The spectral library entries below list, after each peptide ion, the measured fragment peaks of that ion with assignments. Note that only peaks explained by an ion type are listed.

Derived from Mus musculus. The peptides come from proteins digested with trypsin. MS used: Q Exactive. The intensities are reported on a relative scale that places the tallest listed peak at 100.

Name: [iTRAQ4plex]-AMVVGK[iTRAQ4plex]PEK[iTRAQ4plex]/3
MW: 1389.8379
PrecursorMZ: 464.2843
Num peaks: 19
145.108 58 intact tag
188.150 17 a1
216.146 31 b1
291.214 100 y1
347.187 24 b2
386.252 12 y4-H2O^2
402.247 12 y2-H2O
418.260 13 a3
420.258 30 y2
423.770 22 y5^2
429.294 9 internal VGK[iTRAQ4plex]
437.774 13 b6^2
446.255 29 b3
473.303 34 y6^2
517.310 100 y3
522.838 15 y7^2
588.356 15 y8^2
846.527 16 y5
945.596 11 y6
Reliability: secure

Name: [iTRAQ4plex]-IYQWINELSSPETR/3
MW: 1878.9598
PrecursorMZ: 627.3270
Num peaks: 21
102.055 11 imm. E
136.076 27 imm. Y
145.108 24 intact tag
159.092 96 imm. W
175.119 45 y1
258.193 17 b1
276.166 36 y2
421.256 11 b2
485.235 15 y4-NH3
502.262 29 y4
521.322 16 a3
549.316 100 b3
589.294 26 y5
676.326 86 y6
707.402 22 a4
735.396 52 b4
789.410 32 y7
848.481 16 b5
918.452 13 y8
962.523 12 b6
1032.494 32 y9
Reliability: secure

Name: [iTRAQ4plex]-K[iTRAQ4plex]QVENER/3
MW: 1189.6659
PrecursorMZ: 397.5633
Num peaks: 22
101.071 10 imm. Q
102.055 13 imm. E
112.087 15 imm. R-NH3
145.109 43 intact tag
158.092 30 y1-NH3
175.119 100 y1
209.155 17 b1^2
273.186 31 b2^2
287.134 8 y2-NH3
304.161 9 y2
322.721 15 b3^2
387.244 17 b4^2
401.178 7 y3-NH3
418.204 30 y3
435.751 7 b5-NH3^2
444.262 13 b5^2
529.238 7 y4-H2O
545.369 6 b2
547.247 29 y4
646.314 16 y5
757.349 17 y6-NH3
774.376 25 y6
Reliability: secure

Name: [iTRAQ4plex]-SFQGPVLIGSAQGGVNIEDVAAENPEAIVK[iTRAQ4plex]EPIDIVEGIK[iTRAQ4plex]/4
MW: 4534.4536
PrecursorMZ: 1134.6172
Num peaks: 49
145.109 10 intact tag
200.103 5 internal AQ
200.139 14 internal NI-CO
214.119 7 internal VN
227.103 8 internal PE
228.134 9 internal NI
232.141 6 b1
245.076 5 internal ED
286.139 6 internal DVA
291.215 45 y1
298.140 18 internal PEA
326.170 7 internal PID
357.177 5 internal NIE
379.210 7 b2
402.246 6 internal K[iTRAQ4plex]E
404.299 10 y2
411.224 6 internal PEAI
412.183 7 internal AENP
461.321 41 y3
472.204 7 internal NIED
479.273 10 a3
501.316 5 internal VK[iTRAQ4plex]E
507.268 45 b3
564.290 45 b4
572.356 6 y4-H2O
590.364 22 y4
661.345 6 b5
689.432 15 y5
732.417 30 a6
760.412 100 b6
782.491 9 internal PEAIVK[iTRAQ4plex]
802.516 18 y6
814.495 8 y12^2
845.502 14 a7
873.496 89 b7
906.564 5 y14^2
917.545 9 y7
986.580 46 b8
1019.606 15 y16^2
1043.602 8 b9
1076.631 5 y17^2
1112.624 6 b10-H2O
1127.679 37 y9
1176.665 5 y19^2
1183.661 6 b11-H2O
1212.184 6 y20^2
1256.724 9 y10
1528.918 8 y11
1627.990 6 y12
Reliability: secure